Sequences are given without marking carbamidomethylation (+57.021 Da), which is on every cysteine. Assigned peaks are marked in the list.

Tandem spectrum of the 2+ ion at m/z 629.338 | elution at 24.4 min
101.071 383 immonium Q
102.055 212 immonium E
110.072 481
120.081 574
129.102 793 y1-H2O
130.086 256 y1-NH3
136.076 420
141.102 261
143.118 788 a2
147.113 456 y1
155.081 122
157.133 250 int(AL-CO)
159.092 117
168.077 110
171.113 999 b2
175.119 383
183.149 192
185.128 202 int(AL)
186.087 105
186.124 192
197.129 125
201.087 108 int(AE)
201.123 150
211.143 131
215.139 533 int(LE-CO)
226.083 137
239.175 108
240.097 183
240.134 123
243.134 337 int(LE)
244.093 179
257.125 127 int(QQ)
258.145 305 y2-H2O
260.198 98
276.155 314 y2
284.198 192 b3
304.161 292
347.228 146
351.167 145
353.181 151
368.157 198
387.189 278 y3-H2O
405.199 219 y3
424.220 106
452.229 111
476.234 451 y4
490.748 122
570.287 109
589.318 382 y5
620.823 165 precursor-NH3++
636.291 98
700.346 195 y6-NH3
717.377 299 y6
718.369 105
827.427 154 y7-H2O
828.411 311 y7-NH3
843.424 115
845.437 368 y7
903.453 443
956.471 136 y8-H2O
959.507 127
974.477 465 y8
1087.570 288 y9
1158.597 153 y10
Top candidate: VALEQQLAEEK, probability 99%
Chemical formula: C54H92N14O20
Bonds covered: 10 of 10
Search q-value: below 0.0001
Source protein: E3 ubiquitin-protein ligase RNF10 (RNF10, Q8N5U6)
Residues: 350-360
Taxon: Homo sapiens
Neutral mass: 1256.661 Da

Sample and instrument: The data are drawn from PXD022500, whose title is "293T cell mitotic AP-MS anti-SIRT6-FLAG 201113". This one is from Homo sapiens. Sample conditions: strain: HEK293T; material: cells; treatment: paclitaxel (mitotic arrest); time: mitosis; medium: DMEM with 10% fetal bovine serum; extract: anti-FLAG immunoprecipitation, in-gel digest. The peptides result from digestion with trypsin. Precursors were fragmented using HCD; instrument: Q Exactive HF.